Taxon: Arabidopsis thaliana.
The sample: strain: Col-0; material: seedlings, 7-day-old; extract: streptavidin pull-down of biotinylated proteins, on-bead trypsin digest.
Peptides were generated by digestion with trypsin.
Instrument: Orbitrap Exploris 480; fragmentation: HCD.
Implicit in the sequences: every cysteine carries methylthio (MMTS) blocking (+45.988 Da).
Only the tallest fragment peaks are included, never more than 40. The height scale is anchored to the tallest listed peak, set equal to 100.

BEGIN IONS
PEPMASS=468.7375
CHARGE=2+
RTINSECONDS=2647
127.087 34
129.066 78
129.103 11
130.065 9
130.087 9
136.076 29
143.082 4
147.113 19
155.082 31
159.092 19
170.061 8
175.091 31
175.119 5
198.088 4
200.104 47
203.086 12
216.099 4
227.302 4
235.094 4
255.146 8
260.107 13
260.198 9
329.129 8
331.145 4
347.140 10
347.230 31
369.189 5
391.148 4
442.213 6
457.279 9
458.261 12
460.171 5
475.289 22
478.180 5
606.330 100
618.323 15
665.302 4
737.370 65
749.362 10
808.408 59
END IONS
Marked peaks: 129.066 (b2), 129.103 (y1-H2O), 130.087 (y1-NH3), 143.082 (internal-AA), 147.113 (y1), 175.091 (internal-AM-CO), 198.088 (internal-QS-H2O), 200.104 (b3), 203.086 (internal-AM), 216.099 (internal-QS), 260.107 (internal-MQ), 260.198 (y2), 329.129 (internal-MQS-H2O), 331.145 (b4), 347.140 (internal-MQS), 347.230 (y3), 369.189 (y6^2), 391.148 (internal-MMQ), 457.279 (y4-H2O), 458.261 (y4-NH3), 475.289 (y4), 478.180 (internal-MMQS), 606.330 (y5), 737.370 (y6), 808.408 (y7)
What it could be: {"GAAMMQSLK": "confident"}
Chemical formula: C38H69N11O12S2 | Mass error: +3.8 ppm | Matched intensity: 75% | Bonds covered: 7 of 8 | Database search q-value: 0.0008 | Neutral mass: 935.460 Da | Order not fixed by the main ion series: G1-A2